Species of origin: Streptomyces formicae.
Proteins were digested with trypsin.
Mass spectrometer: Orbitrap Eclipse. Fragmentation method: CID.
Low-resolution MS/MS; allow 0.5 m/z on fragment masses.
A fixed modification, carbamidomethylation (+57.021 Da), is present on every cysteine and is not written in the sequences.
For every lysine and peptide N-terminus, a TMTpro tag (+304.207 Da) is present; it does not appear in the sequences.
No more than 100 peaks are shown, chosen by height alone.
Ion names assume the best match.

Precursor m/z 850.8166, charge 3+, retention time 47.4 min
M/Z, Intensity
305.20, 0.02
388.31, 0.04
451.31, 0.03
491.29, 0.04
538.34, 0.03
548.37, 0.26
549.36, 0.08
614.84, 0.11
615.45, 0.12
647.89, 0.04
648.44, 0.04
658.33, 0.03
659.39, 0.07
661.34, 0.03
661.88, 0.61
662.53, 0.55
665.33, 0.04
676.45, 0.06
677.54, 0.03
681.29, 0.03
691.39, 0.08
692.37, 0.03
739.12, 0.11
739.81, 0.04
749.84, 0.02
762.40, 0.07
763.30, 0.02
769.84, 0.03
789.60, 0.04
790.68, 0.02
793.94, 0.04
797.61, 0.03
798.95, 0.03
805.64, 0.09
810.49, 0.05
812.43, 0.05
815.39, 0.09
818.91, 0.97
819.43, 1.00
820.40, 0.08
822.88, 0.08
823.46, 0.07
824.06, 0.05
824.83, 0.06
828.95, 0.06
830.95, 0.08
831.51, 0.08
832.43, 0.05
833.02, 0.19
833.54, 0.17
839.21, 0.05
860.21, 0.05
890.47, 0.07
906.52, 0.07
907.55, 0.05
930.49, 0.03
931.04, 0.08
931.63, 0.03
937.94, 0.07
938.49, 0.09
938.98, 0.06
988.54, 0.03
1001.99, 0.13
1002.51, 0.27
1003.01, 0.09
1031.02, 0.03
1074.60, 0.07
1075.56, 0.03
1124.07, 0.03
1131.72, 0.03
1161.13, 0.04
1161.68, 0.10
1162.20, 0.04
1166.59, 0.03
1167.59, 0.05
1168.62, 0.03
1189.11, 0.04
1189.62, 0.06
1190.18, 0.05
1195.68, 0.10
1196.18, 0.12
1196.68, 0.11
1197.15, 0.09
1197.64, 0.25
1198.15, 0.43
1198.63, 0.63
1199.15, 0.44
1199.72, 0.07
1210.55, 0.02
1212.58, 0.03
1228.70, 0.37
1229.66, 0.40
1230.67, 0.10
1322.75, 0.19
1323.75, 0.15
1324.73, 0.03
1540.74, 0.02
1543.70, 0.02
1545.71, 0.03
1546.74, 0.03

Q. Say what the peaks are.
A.
451.31: y1 +K
548.37: y2 +P
676.45: y3 +Q
805.64: y4 +E
906.52: y5 +T
1074.60: y7 +PA
1131.72: y8 +G
1228.70: y9 +P
614.84: y9(2+)
931.04: y13(2+)
491.29: b2 +GE
691.39: b4 +AE
762.40: b5 +A
819.43: b6 +G
890.47: b7 +A
1322.75: b8 +K
661.88: b8(2+)
739.12: b10(2+) +PG
822.88: b12(2+) +PA
938.49: b14(2+) +TE
1002.51: b15(2+) +Q
549.36: y2 iso1
677.54: y3 iso1
692.37: b4 iso1
763.30: b5 iso1
820.40: b6 iso1
1075.56: y7 iso1
1323.75: b8 iso1

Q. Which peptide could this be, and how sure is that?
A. {"GEAEAGAKPGPATEQPK": "very high"}

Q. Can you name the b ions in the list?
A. b2, b4, b5, b6, b7, b8, b10, b12, b14 and b15.

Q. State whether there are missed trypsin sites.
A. Missed cleavages: none.